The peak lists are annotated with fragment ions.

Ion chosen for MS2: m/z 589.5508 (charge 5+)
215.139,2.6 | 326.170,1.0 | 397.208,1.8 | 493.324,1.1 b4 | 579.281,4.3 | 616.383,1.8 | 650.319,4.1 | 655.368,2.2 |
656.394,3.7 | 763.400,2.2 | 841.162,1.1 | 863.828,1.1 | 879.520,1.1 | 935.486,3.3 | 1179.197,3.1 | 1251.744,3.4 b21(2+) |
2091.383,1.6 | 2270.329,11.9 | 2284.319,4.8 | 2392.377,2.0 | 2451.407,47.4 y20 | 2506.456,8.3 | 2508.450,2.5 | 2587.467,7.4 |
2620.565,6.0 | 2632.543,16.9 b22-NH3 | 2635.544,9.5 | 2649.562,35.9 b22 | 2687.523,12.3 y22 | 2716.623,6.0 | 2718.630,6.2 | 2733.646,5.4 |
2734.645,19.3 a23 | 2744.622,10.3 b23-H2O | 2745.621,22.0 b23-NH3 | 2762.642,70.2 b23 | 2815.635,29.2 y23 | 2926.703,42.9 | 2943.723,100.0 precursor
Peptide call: KKVHPAVVIRQRKSYRRKDGVFLY
Assignment confidence: very likely
Modifications: none | Molecular formula: C135H223N43O31 | Monoisotopic mass: 2942.7195 Da | Mass error: -0.6 ppm | Bonds covered: 6 of 23 | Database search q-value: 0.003 | Neutral mass: 2942.718 Da | Order taken from the database: V3-H4, P5-V21

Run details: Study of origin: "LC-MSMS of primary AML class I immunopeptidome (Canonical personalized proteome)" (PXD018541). The sample derives from Homo sapiens. Experimental condition: material: leukemic blasts; clinical group: acute myeloid leukemia; extract: MHC class I peptides. Protease: none. MS used: Q Exactive HF.